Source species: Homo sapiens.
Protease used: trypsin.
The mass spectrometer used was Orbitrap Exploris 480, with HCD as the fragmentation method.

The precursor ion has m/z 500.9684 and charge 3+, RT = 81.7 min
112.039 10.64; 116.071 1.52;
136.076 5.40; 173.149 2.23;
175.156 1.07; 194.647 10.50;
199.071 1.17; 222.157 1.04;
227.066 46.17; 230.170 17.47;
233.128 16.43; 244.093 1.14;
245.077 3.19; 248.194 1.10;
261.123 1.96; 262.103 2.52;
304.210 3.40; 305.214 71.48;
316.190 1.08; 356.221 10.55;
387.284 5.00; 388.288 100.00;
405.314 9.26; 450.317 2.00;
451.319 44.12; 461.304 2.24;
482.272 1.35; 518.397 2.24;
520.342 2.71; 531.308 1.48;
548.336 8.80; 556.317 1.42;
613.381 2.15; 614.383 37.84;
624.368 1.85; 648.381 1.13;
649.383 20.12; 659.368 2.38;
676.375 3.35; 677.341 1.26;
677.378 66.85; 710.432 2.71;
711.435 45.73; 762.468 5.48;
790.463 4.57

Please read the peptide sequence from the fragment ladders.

The precursor ion at m/z 500.9684 carries charge 3+, so its neutral mass is 1499.883 Da.

y-ion series, C-terminus onward, starting at 19.018 (water plus a proton):
y1 451.319: +432.301 = K(+304.21)
y2 614.383: +163.064 = Y
y3 711.435: +97.052 = P
Last y ion to MH+: 789.46 = a gap that this step does not resolve

Start at 1.007 (a proton) and follow the b series from the N-terminus:
b2 245.077: +244.070 = a gap, perhaps D + E, or M(+15.99) + P
b3 677.378: +432.301 = K(+304.21)
b4 790.463: +113.085 = L/I
Final b -> MH+ less water: 692.42 = a gap that this step does not resolve

These singly charged ions give only part of the sequence: <gap 244.070>K[TMTpro]LPYK[TMTpro]. Each L may be isoleucine.

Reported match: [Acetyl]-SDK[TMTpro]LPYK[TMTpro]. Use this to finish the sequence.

Gap 244.070 -> [Acetyl]-SD (244.070)
Calculated mass 1499.884 Da; observed 1499.883 Da.

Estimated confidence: confident, 99%
Peaks accounted for:
451.32	y1
614.38	y2
711.44	y3
356.22	y3++
245.08	b2
677.38	b3
790.46	b4
227.07	b2-H2O
659.37	b3-H2O
649.38	a3
762.47	a4
233.13	int. PY-CO
261.12	int. PY
520.34	int. DK[TMTpro]-CO
548.34	int. DK[TMTpro]
136.08	Imm-Y
305.21	cleaved tag